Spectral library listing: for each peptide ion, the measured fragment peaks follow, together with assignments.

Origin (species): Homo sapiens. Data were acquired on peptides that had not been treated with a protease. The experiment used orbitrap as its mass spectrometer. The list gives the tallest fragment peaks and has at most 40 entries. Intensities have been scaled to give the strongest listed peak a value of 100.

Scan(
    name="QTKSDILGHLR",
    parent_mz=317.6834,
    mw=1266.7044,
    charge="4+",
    masses=[482.284,595.368,425.262,199.133,129.103,543.242,288.204,175.119,195.088,308.172,428.215,465.258,525.230,410.205,201.124,392.193,447.253,627.349,167.093,284.040,628.331,265.144,605.352,279.134,633.268,271.178,542.258,178.062,199.181,315.178,563.278,408.237,359.219,423.200,185.082,169.087,283.156,171.114,708.453,265.108],
    heights=[100,46,46,34,27,23,22,16,12,9,8,6,6,6,6,5,5,5,5,4,4,4,4,4,3,3,3,3,3,3,3,3,3,3,2,2,2,2,2,2],
    assignment=["y4","y5","y3","","","b5-NH3","y2","y1","GH internal","LGH internal","b4-NH3","y4-NH3","","","","","","","GH-CO internal","","","","","","","y2-NH3","b5-H2O","","","","","y3-NH3","","","","","","LG internal","y6",""]
)
Probability: 99%

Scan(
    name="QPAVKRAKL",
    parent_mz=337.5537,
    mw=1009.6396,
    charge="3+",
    masses=[896.519,1009.606,129.103,879.557,738.409,785.539,710.414,740.423,862.531,1275.705,853.502,132.102,879.493,143.118,615.431,254.162,181.098,781.455,208.109,1162.624,672.451,946.629,837.470,385.256,750.474,882.592,654.440,209.093,816.523,180.114,484.336,320.233,861.545,357.754,279.146,431.275,739.424,929.482,502.347,136.076],
    heights=[100,60,58,49,39,36,34,33,33,32,31,31,28,28,27,26,25,25,24,24,23,21,20,20,17,17,16,16,16,15,15,15,13,12,12,11,11,11,9,9],
    assignment=["","","","b8","","y7","","","b8-NH3","","","y1","","","y5","","","","b2-H2O","","","","","","","y8","","b2-NH3","","","KRAK internal","","b8-H2O","y6(2+)","b3-H2O","b8-H2O(2+)","","","",""]
)
Probability: 99%

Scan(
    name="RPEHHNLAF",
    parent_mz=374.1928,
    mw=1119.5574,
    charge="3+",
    masses=[771.367,120.081,657.323,520.263,743.370,129.103,166.087,136.076,132.102,629.326,154.087,172.097,860.466,726.343,356.072,575.009,358.069,753.354,884.445,226.156,571.014,486.275,383.204,907.477,492.270,219.135,169.086,252.110,254.162,321.134,832.466,797.433,510.283,898.518,839.429,339.146,391.209,287.007,405.177,538.279],
    heights=[100,86,42,41,30,25,22,21,20,16,14,12,10,9,9,8,8,8,7,7,7,6,6,5,5,5,5,5,5,5,5,4,4,4,4,4,4,4,4,4],
    assignment=["b6","imm F","b5","b4","a6","","y1","","","a5","","","","","","","","b6-H2O","b7","","","","b3","","a4","","","HN internal","b2","","","","","","","","","","",""]
)
Probability: 99%